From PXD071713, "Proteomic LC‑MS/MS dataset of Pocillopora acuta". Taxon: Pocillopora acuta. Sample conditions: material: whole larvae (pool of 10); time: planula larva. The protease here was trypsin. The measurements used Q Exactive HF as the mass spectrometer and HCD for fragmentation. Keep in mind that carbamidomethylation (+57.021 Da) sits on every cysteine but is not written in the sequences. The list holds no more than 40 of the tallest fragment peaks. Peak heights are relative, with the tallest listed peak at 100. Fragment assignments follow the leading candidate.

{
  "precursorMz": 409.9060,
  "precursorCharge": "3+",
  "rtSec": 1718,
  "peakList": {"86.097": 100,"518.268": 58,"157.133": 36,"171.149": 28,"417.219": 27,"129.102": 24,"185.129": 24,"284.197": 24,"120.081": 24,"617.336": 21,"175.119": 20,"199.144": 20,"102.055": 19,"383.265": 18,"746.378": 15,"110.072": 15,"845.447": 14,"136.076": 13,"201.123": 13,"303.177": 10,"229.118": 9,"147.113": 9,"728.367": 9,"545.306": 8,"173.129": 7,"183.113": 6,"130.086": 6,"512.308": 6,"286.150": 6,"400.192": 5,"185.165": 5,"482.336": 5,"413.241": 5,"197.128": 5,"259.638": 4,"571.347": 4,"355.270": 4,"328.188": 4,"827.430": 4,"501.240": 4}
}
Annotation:
y1 +R 175.119
y2 +Q 303.177
y3 +N 417.219
y4 +T 518.268
y4^2 259.638
y5 +V 617.336
y6 +E 746.378
y7 +V 845.447
b2 +AL 185.129
b3 +V 284.197
b4 +V 383.265
b5 +V 482.336
y2-NH3 286.150
y3-NH3 400.192
y4-NH3 501.240
y6-H2O 728.367
y7-H2O 827.430
a2 157.133
a4 355.270
int(VV-CO) 171.149
int(VT-CO) 173.129
int(VT-H2O) 183.113
int(VV) 199.144
int(VT) 201.123
int(VE) 229.118
int(VVE) 328.188
immonium L/I 86.097
immonium E 102.055
ID: ALVVVEVTNQR
Match probability: 99%
Alternative assignments: n/a
Mods: none
Monoisotopic mass: 1226.6983 Da
Error: -1.7 ppm
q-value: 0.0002
Measured neutral mass: 1226.696 Da
Stretches of unproven order: A1-L2